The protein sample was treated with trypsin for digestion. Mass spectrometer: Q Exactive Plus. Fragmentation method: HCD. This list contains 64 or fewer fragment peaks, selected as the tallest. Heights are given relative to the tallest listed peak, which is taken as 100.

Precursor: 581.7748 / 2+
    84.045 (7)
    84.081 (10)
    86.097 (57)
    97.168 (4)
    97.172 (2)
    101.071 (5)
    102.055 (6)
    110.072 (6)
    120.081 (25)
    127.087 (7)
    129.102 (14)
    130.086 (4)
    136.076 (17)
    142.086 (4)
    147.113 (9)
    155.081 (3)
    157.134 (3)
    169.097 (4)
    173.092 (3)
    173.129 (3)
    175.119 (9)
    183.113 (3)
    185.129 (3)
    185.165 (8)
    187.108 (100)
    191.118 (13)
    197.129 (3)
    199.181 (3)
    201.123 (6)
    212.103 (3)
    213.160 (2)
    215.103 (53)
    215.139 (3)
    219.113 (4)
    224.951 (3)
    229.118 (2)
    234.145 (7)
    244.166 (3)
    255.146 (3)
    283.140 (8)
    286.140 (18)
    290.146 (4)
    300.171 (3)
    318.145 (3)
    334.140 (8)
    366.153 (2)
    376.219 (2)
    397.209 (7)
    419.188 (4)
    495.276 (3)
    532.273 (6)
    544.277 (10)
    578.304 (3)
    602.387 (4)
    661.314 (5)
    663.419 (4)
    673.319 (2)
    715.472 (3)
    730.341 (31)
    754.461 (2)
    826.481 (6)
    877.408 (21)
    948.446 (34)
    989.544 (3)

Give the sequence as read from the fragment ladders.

The precursor appears at m/z 581.7748 with charge 2+; its neutral mass is 1161.535 Da.

From the C-terminus, the y series, with water plus one proton (19.018) as its origin:
y1 147.113: +128.095 = K
y2 234.145: +87.032 = S
y3 397.209: +163.064 = Y
y4 544.277: +147.068 = F
y5 673.319: +129.042 = E
y6 730.341: +57.022 = G
y7 877.408: +147.067 = F
y8 948.446: +71.038 = A
Delta (MH+ - last y): 214.10 = perhaps D + V (order unknown)

The b-ion series, read from the N-terminus, with a start of 1.007 (one proton):
b2 215.103: +214.096 = perhaps D + V (order unknown)
b3 286.140: +71.037 = A

So far the sequence reads (214.096 Da)AFGEFYSK, with masses in place of the unread parts.

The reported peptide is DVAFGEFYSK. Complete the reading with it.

214.096: DV, 214.095 by calculation
Peptide mass: 1161.534 Da (calculated).

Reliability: confident, 99%
Annotation:
| m/z | ion |
|---|---|
| 147.113 | y1 |
| 234.145 | y2 |
| 397.209 | y3 |
| 544.277 | y4 |
| 673.319 | y5 |
| 730.341 | y6 |
| 877.408 | y7 |
| 948.446 | y8 |
| 215.103 | b2 |
| 286.140 | b3 |
| 129.102 | y1-H2O |
| 130.086 | y1-NH3 |
| 187.108 | a2 |
| 191.118 | int. AF-CO |
| 219.113 | int. AF |
| 334.140 | int. FGE |
| 84.045 | immonium E-H2O |
| 84.081 | immonium K-NH3 |
| 102.055 | immonium E |
| 120.081 | immonium F |
| 136.076 | immonium Y |